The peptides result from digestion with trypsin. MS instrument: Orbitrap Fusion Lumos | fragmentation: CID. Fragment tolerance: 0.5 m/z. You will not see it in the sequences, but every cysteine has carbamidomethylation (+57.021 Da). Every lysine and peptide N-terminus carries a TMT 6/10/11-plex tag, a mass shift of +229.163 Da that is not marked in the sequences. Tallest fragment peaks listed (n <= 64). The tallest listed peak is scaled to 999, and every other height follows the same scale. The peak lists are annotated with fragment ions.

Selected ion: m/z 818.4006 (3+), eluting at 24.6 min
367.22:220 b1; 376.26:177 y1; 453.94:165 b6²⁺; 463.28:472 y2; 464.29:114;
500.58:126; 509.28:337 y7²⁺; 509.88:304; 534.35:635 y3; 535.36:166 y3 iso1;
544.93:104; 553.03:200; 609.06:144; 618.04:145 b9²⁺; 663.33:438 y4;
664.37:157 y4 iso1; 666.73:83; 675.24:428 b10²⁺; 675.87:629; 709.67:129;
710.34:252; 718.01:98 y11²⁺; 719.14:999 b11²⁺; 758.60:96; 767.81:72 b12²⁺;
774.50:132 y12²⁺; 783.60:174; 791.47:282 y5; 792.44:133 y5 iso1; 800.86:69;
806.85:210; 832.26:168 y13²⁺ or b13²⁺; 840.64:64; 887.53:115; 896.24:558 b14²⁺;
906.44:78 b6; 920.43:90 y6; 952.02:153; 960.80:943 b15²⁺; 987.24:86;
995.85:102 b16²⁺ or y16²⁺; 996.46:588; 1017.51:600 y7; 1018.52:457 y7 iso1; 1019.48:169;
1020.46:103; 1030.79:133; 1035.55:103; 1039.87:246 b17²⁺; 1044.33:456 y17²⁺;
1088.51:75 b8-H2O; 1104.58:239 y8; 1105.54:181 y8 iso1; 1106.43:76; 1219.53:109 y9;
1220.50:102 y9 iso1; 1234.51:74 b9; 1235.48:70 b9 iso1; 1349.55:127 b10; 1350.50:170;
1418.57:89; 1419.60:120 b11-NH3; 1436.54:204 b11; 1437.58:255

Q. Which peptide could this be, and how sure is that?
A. HPPDDDLSQDSPEQEASK
P(correct): 99%

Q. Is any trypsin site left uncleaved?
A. None.

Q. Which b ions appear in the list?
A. b1, b6, b9, b10, b11, b12, b14, b15 and b17.